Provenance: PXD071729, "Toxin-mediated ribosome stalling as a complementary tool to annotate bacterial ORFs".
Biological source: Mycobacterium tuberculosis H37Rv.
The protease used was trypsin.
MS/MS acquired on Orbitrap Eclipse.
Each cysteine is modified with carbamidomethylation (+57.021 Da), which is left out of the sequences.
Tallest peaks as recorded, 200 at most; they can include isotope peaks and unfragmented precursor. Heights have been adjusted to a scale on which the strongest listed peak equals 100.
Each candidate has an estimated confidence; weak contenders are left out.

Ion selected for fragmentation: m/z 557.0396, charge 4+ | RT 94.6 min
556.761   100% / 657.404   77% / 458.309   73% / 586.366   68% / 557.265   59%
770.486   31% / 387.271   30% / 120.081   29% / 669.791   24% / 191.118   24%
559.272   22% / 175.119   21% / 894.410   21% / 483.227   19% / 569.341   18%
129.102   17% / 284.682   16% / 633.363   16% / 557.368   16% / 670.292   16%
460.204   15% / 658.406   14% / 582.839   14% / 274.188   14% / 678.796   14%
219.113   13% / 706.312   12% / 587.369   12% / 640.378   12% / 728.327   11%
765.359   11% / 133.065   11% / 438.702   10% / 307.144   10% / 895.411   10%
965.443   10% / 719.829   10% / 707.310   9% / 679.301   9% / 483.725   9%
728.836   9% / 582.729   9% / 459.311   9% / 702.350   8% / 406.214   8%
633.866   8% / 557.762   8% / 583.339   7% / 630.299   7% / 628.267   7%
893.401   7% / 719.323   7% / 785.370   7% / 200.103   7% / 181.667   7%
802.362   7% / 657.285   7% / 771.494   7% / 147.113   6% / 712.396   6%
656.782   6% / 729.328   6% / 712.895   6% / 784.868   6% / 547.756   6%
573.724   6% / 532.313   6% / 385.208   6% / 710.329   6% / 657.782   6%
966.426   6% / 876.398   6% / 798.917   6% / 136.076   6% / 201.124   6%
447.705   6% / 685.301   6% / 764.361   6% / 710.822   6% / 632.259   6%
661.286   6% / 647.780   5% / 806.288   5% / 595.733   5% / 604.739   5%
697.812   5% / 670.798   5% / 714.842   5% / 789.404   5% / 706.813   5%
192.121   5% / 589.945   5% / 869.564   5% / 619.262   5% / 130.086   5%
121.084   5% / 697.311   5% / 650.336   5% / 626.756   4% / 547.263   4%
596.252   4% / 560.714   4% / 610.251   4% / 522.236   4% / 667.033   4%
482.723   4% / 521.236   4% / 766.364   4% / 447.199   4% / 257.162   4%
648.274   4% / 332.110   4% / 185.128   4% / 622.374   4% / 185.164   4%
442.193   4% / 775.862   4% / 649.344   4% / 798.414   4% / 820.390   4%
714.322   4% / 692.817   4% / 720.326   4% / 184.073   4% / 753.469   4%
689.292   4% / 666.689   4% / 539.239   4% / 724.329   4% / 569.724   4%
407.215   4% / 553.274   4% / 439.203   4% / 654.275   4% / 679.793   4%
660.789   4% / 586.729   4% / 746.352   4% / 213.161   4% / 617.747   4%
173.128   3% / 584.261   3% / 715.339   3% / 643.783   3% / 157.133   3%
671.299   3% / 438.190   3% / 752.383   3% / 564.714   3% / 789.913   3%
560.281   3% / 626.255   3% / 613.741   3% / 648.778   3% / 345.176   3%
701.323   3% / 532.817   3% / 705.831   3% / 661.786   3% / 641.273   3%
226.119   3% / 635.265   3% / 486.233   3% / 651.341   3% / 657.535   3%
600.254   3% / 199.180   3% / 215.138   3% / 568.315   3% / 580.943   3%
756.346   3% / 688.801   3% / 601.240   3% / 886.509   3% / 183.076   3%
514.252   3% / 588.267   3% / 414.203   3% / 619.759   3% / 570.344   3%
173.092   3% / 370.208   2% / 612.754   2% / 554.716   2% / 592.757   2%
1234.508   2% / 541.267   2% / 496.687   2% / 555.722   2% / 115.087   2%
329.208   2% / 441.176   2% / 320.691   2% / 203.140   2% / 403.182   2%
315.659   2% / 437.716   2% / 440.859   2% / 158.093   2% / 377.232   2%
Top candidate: not identified